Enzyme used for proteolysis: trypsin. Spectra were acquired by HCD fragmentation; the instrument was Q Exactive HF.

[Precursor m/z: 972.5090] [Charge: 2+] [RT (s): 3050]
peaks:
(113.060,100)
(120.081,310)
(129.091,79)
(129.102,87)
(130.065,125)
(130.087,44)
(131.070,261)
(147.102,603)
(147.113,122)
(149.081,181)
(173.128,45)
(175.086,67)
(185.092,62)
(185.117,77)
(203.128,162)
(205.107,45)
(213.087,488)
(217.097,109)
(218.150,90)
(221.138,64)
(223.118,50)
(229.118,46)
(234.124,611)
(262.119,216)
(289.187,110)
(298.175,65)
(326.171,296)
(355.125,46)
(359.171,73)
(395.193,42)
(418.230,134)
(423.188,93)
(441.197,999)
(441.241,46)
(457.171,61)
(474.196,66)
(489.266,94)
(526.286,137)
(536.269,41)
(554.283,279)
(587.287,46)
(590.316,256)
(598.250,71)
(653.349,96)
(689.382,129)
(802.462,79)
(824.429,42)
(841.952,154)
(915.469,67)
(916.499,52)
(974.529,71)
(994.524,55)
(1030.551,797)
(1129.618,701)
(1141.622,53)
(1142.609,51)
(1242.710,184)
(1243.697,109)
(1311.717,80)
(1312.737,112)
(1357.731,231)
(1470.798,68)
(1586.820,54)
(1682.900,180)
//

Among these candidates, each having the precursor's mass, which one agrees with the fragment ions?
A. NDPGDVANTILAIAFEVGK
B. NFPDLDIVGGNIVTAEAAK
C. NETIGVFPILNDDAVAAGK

Answer: B
Matching the b and y ions to the spectrum gives 3 for A, 20 for B and 2 for C.

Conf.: near certain
Interpreted peaks: 120.081 immonium F; 129.102 y1-H2O; 130.087 y1-NH3; 147.113 y1; 185.092 int. PD-CO; 213.087 int. PD; 218.150 y2; 229.118 int. DL; 234.124 a2; 262.119 b2; 289.187 y3; 326.171 int. PDL; 359.171 b3; 418.230 y4; 441.197 int. PDLD; 457.171 b4-NH3; 474.196 b4; 489.266 y5; 554.283 int. PDLDI; 587.287 b5; 590.316 y6; 653.349 int. PDLDIV; 689.382 y7; 802.462 y8; 841.952 y17++; 916.499 y9; 1030.551 y11; 1129.618 y12; 1242.710 y13; 1357.731 y14; 1470.798 y15; 1682.900 y17